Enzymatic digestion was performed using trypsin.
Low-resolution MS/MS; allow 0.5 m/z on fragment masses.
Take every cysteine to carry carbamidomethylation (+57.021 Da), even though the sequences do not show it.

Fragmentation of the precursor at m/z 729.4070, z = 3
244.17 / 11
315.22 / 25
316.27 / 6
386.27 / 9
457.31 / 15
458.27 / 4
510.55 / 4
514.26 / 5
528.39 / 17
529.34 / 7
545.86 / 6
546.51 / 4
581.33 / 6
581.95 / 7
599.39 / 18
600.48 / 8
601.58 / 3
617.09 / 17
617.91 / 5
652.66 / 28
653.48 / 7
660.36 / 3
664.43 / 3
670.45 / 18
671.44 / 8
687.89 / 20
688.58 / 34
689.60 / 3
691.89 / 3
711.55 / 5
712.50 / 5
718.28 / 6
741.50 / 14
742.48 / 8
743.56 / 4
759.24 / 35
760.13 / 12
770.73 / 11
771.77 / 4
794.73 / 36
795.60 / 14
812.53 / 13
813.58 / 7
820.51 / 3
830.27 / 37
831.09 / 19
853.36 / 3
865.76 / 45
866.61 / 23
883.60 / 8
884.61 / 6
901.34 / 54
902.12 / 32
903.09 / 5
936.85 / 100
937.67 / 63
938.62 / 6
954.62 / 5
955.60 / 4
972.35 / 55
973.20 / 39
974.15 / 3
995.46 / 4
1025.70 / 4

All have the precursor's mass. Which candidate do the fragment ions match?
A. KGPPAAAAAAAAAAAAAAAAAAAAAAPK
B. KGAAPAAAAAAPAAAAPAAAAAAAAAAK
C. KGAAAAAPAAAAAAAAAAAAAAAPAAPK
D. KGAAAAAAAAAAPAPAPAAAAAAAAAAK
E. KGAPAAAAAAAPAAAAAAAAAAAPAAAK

Chosen: A (KGPPAAAAAAAAAAAAAAAAAAAAAAPK). b and y ions with a match: 26 for A, 7 for B, 6 for C, 5 for D and 19 for E.

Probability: 0.99
Fragment assignments: 244.17 = y2; 315.22 = y3; 386.27 = y4; 457.31 = y5; 458.27 = y5+i; 528.39 = y6; 529.34 = y6+i; 545.86 = b14²⁺; 599.39 = y7; 600.48 = y7+i; 617.09 = b16²⁺; 652.66 = b17²⁺; 664.43 = b8; 670.45 = y8; 671.44 = y8+i; 687.89 = b18²⁺; 741.50 = y9; 742.48 = y9+i; 759.24 = b20²⁺; 794.73 = b21²⁺; 812.53 = y10; 813.58 = y10+i; 830.27 = b22²⁺; 865.76 = b23²⁺; 883.60 = y11; 884.61 = y11+i; 901.34 = b24²⁺; 936.85 = b25²⁺; 954.62 = y12; 955.60 = y12+i; 972.35 = b26²⁺; 1025.70 = y13